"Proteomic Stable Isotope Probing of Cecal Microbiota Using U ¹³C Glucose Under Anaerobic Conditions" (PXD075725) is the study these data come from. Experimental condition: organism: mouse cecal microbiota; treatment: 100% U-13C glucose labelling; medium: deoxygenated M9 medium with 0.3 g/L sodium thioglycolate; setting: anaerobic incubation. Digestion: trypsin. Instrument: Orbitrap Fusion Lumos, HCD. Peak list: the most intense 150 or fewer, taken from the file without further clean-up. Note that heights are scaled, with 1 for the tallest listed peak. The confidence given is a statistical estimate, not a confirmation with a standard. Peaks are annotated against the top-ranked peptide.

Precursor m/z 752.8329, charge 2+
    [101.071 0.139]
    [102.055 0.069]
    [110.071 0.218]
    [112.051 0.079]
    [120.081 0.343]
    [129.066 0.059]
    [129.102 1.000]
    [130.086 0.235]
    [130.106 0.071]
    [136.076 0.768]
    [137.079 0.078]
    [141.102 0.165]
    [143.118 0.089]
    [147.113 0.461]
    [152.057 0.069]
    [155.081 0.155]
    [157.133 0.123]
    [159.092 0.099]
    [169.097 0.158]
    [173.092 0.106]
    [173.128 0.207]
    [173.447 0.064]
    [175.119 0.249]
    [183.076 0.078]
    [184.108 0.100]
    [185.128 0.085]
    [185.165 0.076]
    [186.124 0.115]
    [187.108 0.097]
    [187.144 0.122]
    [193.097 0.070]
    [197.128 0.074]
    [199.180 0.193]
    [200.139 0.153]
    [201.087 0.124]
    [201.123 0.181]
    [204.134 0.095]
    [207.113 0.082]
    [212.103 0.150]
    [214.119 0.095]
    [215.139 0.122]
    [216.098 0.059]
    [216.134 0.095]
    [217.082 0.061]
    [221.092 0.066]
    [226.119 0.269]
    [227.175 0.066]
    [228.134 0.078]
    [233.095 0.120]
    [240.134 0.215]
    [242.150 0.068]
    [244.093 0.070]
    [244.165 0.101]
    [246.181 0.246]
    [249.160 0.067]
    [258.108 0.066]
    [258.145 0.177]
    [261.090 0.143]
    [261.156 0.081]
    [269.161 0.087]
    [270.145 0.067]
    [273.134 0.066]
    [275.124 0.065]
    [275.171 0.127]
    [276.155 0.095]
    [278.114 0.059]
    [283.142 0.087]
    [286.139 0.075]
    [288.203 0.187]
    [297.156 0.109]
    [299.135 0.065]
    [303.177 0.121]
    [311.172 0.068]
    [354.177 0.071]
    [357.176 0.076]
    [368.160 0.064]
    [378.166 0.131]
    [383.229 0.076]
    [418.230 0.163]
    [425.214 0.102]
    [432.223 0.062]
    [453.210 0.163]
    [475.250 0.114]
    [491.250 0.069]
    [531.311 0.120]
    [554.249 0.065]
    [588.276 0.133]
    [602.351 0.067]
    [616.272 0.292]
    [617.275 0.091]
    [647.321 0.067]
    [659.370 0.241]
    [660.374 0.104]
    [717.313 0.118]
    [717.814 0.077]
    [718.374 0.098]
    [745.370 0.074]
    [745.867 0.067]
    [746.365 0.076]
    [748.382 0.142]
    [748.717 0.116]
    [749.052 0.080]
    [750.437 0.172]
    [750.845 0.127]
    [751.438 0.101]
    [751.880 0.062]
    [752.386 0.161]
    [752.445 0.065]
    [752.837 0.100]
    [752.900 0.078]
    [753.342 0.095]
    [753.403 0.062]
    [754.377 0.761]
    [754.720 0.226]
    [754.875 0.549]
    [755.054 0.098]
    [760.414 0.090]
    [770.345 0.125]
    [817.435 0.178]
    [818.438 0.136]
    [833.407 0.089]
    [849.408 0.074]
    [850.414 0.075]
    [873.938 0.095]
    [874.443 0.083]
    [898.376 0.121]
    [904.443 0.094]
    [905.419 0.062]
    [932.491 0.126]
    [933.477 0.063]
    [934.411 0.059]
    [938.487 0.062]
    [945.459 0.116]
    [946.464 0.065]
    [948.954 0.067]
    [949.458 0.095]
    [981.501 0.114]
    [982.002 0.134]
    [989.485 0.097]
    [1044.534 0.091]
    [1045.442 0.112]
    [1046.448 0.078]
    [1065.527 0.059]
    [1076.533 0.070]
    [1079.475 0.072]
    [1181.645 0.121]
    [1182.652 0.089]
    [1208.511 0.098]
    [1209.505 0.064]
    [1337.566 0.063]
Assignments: y1 +K (147.113); y2 +E (276.155); y4 +YD (554.249); y7 +SEQ (898.376); y8 +F (1045.442); y9 +Y (1208.511); y12²⁺ +PGA (717.313); b2 +AP (169.097); b3 +G (226.119); b4 +A (297.156); y1-H2O (129.102); y1-NH3 (130.086); y2-H2O (258.145); a2 (141.102); a4 (269.161); precursor²⁺ (752.837); immonium Q (101.071); immonium E (102.055); immonium F (120.081); immonium Y (136.076); y1-H2O 13C (130.106); immonium Y 13C (137.079); y12²⁺ 13C (717.814); precursor²⁺ 13C (753.342); y8 13C (1046.448); y9 13C (1209.505)
Suggested sequence: APGAYFSEQYDEK (confidence 99%)
Chemical formula: C68H93N15O24 | Intensity explained: 27% | Backbone bonds with an ion: 9 of 12 | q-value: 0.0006 | Observed mass: 1503.651 Da | Stretches of unproven order: S7-Q9, Y10-D11